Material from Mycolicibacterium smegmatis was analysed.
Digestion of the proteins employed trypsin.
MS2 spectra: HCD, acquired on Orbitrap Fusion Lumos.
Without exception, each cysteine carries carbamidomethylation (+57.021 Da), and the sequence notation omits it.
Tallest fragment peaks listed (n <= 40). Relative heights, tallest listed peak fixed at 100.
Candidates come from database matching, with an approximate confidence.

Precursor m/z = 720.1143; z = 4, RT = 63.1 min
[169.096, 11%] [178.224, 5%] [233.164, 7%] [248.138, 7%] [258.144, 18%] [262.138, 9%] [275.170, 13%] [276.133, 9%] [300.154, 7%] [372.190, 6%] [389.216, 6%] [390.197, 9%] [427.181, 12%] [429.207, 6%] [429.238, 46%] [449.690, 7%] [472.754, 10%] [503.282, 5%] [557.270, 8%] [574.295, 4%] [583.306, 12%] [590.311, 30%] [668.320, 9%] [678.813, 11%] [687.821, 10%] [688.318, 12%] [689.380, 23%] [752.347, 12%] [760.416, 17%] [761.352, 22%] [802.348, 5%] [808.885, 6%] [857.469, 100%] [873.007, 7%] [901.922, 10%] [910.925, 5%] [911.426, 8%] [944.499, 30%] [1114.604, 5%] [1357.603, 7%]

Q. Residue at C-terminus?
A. K (lysine).

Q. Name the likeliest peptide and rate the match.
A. QFLGQMDKPDVDFIEGLSPAVSIDQK (prob. 0.99)

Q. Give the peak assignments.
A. 169.096 (internal-PA), 248.138 (a(2)), 258.144 (y(2)-NH3), 275.170 (y(2)), 276.133 (b(2)), 300.154 (internal-IEG), 372.190 (b(3)-NH3), 389.216 (b(3)), 390.197 (y(3)), 427.181 (internal-PDVD), 429.207 (b(4)-NH3), 429.238 (y(8) 2+), 472.754 (y(9) 2+), 503.282 (y(4)), 557.270 (b(5)-NH3), 574.295 (b(5)), 583.306 (internal-PAVSID), 590.311 (y(5)), 678.813 (b(12)-H2O 2+), 687.821 (b(12) 2+), 688.318 (b(12) 2+ isotope), 689.380 (y(6)), 752.347 (b(13)-H2O 2+), 760.416 (y(7)), 761.352 (b(13) 2+), 802.348 (b(7)-H2O), 808.885 (b(14)-H2O 2+), 857.469 (y(8)), 901.922 (b(16)-H2O 2+), 910.925 (b(16) 2+), 911.426 (b(16) 2+ isotope), 944.499 (y(9)), 1114.604 (y(11)), 1357.603 (b(12)-NH3)

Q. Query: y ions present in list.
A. y2, y3, y4, y5, y6, y7, y8, y9 and y11.

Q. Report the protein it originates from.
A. UvrABC system protein A (uvrA, A0QYW4), residues 64 to 89.

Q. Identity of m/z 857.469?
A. The identity of the m/z 857.469 peak is y(8): the last 8 residues (PAVSIDQK), charge 1+.

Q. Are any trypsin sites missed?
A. No missed sites.